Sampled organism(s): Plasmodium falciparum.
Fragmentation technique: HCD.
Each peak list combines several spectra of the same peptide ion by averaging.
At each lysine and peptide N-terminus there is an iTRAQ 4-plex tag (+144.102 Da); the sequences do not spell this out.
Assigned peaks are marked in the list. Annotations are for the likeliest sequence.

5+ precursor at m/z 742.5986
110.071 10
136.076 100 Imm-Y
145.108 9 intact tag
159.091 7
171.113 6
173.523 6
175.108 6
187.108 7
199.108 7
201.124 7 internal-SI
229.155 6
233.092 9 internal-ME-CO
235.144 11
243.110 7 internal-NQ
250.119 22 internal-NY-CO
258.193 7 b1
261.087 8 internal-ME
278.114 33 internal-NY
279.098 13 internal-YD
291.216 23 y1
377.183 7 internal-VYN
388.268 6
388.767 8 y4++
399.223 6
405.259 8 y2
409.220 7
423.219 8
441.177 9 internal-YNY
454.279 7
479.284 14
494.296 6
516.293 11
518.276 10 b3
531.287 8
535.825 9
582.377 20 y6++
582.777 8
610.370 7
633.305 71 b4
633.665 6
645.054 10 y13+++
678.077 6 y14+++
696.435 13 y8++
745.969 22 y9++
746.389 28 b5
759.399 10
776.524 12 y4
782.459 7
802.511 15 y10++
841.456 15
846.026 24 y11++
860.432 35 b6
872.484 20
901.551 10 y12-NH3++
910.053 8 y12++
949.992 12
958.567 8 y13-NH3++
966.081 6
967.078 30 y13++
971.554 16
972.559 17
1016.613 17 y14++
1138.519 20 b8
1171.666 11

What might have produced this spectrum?
IMEDINYDVYNYVNQSIVIDKDKVNK (almost certain)

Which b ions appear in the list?
b1, b3, b4, b5, b6 and b8.